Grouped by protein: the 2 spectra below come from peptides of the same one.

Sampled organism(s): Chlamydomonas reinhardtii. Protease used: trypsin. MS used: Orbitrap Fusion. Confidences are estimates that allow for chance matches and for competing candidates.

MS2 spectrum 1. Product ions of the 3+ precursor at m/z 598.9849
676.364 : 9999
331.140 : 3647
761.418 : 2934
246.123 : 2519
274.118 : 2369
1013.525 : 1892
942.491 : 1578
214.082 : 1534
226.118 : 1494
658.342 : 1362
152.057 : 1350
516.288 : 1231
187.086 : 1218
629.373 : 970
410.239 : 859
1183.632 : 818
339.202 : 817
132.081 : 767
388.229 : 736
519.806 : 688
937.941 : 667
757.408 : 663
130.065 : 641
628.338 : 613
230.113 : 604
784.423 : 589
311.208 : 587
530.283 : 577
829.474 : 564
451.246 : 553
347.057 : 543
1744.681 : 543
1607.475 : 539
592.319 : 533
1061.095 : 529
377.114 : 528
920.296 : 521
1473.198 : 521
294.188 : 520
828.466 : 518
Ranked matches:
1. SWGLPAGLAGQVQHFAR: 0.99
Assigned peaks:
676.364 : 9999 (y13++)
331.140 : 3647 (b3+)
761.418 : 2934 (y15++)
246.123 : 2519 (a2+)
274.118 : 2369 (b2+)
1013.525 : 1892 (y9+)
942.491 : 1578 (y8+)
214.082 : 1534 (n/a)
226.118 : 1494 (PAG internal)
658.342 : 1362 (y5+)
152.057 : 1350 (n/a)
516.288 : 1231 (n/a)
187.086 : 1218 (n/a)
629.373 : 970 (n/a)
410.239 : 859 (PAGLA internal)
1183.632 : 818 (y11+)
339.202 : 817 (GLPA internal)
132.081 : 767 (n/a)
388.229 : 736 (n/a)
519.806 : 688 (n/a)
937.941 : 667 (n/a)
757.408 : 663 (y6+)
130.065 : 641 (n/a)
628.338 : 613 (n/a)
230.113 : 604 (n/a)
784.423 : 589 (n/a)
311.208 : 587 (n/a)
530.283 : 577 (y4+)
829.474 : 564 (n/a)
451.246 : 553 (n/a)
347.057 : 543 (n/a)
1744.681 : 543 (n/a)
1607.475 : 539 (n/a)
592.319 : 533 (y11++)
1061.095 : 529 (n/a)
377.114 : 528 (n/a)
920.296 : 521 (n/a)
1473.198 : 521 (n/a)
294.188 : 520 (n/a)
828.466 : 518 (n/a)

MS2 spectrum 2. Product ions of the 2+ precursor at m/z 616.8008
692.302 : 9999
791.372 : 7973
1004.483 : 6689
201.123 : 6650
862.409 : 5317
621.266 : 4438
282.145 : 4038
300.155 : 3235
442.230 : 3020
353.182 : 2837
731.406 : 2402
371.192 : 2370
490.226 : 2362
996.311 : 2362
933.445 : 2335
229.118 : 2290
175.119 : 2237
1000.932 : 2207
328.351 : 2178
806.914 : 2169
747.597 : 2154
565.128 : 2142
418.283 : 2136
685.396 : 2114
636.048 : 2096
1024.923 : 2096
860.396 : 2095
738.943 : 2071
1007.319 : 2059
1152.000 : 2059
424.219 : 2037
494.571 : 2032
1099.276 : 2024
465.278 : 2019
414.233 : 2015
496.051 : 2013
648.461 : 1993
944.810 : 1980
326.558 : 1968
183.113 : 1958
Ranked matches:
1. EVAAAVAMAEDR: 0.99
Assigned peaks:
692.302 : 9999 (y6+)
791.372 : 7973 (y7+)
1004.483 : 6689 (y10+)
201.123 : 6650 (a2+)
862.409 : 5317 (y8+)
621.266 : 4438 (y5+)
282.145 : 4038 (b3-H2O+)
300.155 : 3235 (b3+)
442.230 : 3020 (b5+)
353.182 : 2837 (b4-H2O+)
731.406 : 2402 (n/a)
371.192 : 2370 (b4+)
490.226 : 2362 (y4+)
996.311 : 2362 (n/a)
933.445 : 2335 (y9+)
229.118 : 2290 (b2+)
175.119 : 2237 (y1+)
1000.932 : 2207 (n/a)
328.351 : 2178 (n/a)
806.914 : 2169 (n/a)
747.597 : 2154 (n/a)
565.128 : 2142 (n/a)
418.283 : 2136 (n/a)
685.396 : 2114 (n/a)
636.048 : 2096 (n/a)
1024.923 : 2096 (n/a)
860.396 : 2095 (n/a)
738.943 : 2071 (n/a)
1007.319 : 2059 (n/a)
1152.000 : 2059 (n/a)
424.219 : 2037 (b5-H2O+)
494.571 : 2032 (n/a)
1099.276 : 2024 (n/a)
465.278 : 2019 (n/a)
414.233 : 2015 (a5+)
496.051 : 2013 (n/a)
648.461 : 1993 (n/a)
944.810 : 1980 (n/a)
326.558 : 1968 (n/a)
183.113 : 1958 (n/a)

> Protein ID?
tRNA ligase phosphodiesterase domain-containing protein (CHLRE_07g352800v5, A0A2K3DLH3).

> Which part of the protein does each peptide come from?
EVAAAVAMAEDR (532-543), SWGLPAGLAGQVQHFAR (648-664).

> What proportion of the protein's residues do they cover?
29 of 1396 residues (2%).